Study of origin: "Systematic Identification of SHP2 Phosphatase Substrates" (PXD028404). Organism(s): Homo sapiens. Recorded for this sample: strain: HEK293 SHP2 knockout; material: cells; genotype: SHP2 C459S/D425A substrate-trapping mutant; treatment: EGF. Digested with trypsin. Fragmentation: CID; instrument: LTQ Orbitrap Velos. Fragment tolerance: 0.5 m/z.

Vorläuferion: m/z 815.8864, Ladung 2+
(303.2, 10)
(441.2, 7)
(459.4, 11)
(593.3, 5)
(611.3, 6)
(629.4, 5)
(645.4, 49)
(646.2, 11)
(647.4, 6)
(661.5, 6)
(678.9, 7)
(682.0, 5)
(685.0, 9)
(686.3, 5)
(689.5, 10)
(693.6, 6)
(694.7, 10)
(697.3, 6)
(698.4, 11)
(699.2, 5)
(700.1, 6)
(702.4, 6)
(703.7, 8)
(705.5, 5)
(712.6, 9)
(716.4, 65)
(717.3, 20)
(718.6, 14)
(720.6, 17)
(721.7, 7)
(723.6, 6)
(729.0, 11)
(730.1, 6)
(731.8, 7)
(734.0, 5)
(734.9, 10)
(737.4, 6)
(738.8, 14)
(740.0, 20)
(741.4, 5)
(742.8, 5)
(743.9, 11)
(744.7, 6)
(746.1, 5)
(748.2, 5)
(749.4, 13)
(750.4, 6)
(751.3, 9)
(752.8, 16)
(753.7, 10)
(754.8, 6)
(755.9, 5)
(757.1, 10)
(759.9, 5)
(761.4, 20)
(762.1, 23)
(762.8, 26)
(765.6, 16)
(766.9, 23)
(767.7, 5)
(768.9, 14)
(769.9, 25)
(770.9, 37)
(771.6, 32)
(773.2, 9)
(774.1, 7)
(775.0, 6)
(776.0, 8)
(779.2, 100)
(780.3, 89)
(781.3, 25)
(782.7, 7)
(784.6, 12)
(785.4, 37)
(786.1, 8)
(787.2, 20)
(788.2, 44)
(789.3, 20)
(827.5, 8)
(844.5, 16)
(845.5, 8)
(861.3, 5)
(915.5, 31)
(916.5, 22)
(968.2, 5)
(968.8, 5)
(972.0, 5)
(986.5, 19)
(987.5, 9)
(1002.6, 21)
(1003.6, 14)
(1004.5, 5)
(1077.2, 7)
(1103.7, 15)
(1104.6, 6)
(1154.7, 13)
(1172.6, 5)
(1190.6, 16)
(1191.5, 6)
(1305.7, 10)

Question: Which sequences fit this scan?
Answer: DPLDSTSAQAGEGVQR
Probability: 99%

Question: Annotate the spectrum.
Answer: 303.2 -> y2 +QR, 459.4 -> y4 +GV, 645.4 -> y6 +GE, 844.5 -> y8 +QA, 915.5 -> y9 +A, 1002.6 -> y10 +S, 1103.7 -> y11 +T, 1190.6 -> y12 +S, 1305.7 -> y13 +D, 441.2 -> b4, 629.4 -> b6 +ST, 986.5 -> b10, 827.5 -> y8-NH3, 611.3 -> b6-H2O, 698.4 -> y7-H2O or b7-H2O, 716.4 -> b7 or y7, 646.2 -> y6 13C, 845.5 -> y8 13C, 916.5 -> y9 13C, 987.5 -> b10 13C, 1003.6 -> y10 13C, 1104.6 -> y11 13C, 1191.5 -> y12 13C

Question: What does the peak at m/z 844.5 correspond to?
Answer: The signal at m/z 844.5 corresponds to y8, namely the last 8 residues (QAGEGVQR), charge 1+.

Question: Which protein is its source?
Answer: Docking protein 1 (DOK1, Q99704), residues 317 to 332.